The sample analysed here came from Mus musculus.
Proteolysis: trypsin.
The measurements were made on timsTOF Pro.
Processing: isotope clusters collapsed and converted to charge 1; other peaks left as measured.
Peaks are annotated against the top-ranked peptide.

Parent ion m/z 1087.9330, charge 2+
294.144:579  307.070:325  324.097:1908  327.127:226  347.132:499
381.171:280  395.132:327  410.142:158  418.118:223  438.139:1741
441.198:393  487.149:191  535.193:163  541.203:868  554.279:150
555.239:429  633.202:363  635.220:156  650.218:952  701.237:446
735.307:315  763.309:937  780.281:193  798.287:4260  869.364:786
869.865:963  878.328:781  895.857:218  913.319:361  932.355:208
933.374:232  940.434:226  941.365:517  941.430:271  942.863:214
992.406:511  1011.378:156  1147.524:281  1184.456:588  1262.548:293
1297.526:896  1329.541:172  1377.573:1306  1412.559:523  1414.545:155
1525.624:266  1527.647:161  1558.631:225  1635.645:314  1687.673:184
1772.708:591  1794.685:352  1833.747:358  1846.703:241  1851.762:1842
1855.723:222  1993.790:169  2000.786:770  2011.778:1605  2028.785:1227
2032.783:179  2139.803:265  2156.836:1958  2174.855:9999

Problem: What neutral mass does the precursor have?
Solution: A neutral mass of 2173.851 Da follows from (m/z − 1.00728) × 2.

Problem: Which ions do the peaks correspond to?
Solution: 294.144 -> y2; 381.171 -> y3; 541.203 -> y4; 701.237 -> y5; 798.287 -> y6; 913.319 -> y7; 1184.456 -> y9; 1297.526 -> y10; 1412.559 -> y11; 1525.624 -> y12; 869.364 -> y14^2; 1851.762 -> y15; 2011.778 -> y16; 324.097 -> b2; 438.139 -> b3; 535.193 -> b4; 650.218 -> b5; 763.309 -> b6; 878.328 -> b7; 1147.524 -> b9; 1262.548 -> b10; 1377.573 -> b11; 1794.685 -> b14; 941.365 -> b15^2; 2028.785 -> b16; 780.281 -> y6-H2O; 1833.747 -> y15-H2O; 1993.790 -> y16-H2O; 633.202 -> b5-NH3; 932.355 -> b15-H2O^2; 410.142 -> a3; 735.307 -> a6; 2000.786 -> a16; 2174.855 -> precursor; 327.127 -> int(NPD); 418.118 -> int(PC(+57.02)C(+57.02)); 441.198 -> int(PDLD); 554.279 -> int(PDLDL); 869.865 -> y14^2 isotope

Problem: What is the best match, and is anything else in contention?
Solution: YC(+57.02)NPDLDLRDDPC(+57.02)C(+57.02)SFQ, 0.99

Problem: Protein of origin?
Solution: Epididymal protein 13 (Eddm13, E9Q7F5), residues 148 to 164.